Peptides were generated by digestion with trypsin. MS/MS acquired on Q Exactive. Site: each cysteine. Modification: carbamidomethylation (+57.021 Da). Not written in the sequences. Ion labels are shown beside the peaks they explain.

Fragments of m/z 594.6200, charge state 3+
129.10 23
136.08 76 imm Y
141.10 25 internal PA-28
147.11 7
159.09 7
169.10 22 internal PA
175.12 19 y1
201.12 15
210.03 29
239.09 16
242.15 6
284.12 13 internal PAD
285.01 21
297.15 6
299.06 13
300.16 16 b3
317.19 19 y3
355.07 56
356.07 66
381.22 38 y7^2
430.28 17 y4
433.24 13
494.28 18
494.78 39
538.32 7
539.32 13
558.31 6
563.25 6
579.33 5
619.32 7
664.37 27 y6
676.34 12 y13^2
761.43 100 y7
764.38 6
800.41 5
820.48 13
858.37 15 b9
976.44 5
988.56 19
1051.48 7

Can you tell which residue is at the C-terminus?
Arginine, i.e. R.

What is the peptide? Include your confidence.
LGEMPADSGYPAYLAAR, 0.99

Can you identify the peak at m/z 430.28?
You are looking at y4 at m/z 430.28, which corresponds to the last 4 residues (LAAR), charge 1+.

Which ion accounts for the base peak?
m/z 761.43 is due to y7, that is, the last 7 residues (PAYLAAR), charge 1+.

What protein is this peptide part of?
V-type proton ATPase catalytic subunit A (vha-13, Q9XW92), residues 354 to 370.

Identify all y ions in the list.
y1, y3, y4, y6, y7 and y13.